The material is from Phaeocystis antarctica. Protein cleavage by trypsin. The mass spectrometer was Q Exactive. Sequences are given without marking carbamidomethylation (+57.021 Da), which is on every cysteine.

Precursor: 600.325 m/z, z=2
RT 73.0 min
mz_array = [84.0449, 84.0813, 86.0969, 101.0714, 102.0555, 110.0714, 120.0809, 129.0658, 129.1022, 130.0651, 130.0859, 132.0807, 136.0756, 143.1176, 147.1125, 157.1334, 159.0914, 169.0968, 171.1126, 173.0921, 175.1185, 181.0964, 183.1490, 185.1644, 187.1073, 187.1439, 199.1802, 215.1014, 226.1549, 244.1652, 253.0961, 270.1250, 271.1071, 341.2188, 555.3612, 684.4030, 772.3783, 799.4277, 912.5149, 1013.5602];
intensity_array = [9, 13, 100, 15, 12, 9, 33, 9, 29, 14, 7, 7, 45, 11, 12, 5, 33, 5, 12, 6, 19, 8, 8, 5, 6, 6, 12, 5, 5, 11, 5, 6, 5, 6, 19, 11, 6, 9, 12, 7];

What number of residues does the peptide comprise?
10 residues.

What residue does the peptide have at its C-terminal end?
Residue: arginine (R).

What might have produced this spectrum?
WTLDEPAVLR (99%)

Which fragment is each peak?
[(84.0449, "imm(E-H2O)"), (86.0969, "imm(L/I)"), (102.0555, "imm(E)"), (159.0914, "imm(W)"), (175.1185, "y1"), (270.1250, "b2-H2O"), (555.3612, "y5"), (684.4030, "y6"), (799.4277, "y7"), (912.5149, "y8"), (1013.5602, "y9")]

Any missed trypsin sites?
None were missed.

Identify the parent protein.
Cysteinyl-tRNA synthetase class Ia DALR domain-containing protein (PANT1444_LOCUS11979, A0A7S0HN94), residues 199 to 208.

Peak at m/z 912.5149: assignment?
Ion: y8. m/z: 912.5149. Corresponds to the last 8 residues (LDEPAVLR), charge 1+.

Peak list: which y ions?
y1, y5, y6, y7, y8 and y9.